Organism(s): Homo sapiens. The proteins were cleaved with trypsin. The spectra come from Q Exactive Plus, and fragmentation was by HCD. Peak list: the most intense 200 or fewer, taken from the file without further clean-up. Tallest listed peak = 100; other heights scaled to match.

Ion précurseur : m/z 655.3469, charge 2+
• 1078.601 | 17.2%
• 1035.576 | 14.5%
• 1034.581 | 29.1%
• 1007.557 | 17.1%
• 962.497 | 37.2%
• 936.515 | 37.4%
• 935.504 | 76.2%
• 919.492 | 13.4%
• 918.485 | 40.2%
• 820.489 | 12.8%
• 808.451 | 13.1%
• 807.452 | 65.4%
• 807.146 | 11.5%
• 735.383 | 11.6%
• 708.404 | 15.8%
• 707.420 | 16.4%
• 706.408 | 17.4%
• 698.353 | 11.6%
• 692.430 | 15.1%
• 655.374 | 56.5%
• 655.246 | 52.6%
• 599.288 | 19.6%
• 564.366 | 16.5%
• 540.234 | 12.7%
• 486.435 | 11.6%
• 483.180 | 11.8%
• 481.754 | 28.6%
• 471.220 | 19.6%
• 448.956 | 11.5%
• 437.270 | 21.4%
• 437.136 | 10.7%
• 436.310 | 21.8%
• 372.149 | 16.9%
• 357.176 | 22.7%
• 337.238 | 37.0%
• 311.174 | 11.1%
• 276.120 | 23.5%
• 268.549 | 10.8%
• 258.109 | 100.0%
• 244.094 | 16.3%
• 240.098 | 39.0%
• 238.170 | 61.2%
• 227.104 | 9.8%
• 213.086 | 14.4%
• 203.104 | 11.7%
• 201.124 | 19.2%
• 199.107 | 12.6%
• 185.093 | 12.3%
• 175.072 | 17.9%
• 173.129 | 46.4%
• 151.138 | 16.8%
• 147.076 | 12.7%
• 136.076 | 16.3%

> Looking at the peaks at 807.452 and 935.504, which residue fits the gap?
The interval measures 128.052 and matches glutamine (Q), residue mass 128.059.

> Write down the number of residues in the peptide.
12 residues long.

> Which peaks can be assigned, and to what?
y1 +K[+4.0251] 151.138, y2 +S 238.170, y3 +V 337.238, y4 +V 436.310, y5 +Q 564.366, y6 +Q 692.430, y7 +D 807.452, y8 +Q 935.504, y9 +V 1034.581, b2 +SS 175.072, b3 +T 276.120, y8-NH3 918.485, b3-H2O 258.109, b4-H2O 357.176, a2 147.076, int. TV-CO 173.129, int. TV 201.124, int. QD 244.094, int. QDQ 372.149, int. VQDQ 471.220, y7 isotope 808.451, y8-NH3 isotope 919.492, y8 isotope 936.515, y9 isotope 1035.576

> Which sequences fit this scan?
#1 SSTVQDQQVVSK[+4.0251]	0.99

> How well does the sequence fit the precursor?
A theoretical m/z of 655.3484 puts the error at -2.3 ppm.

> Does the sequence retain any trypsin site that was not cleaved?
The peptide contains none.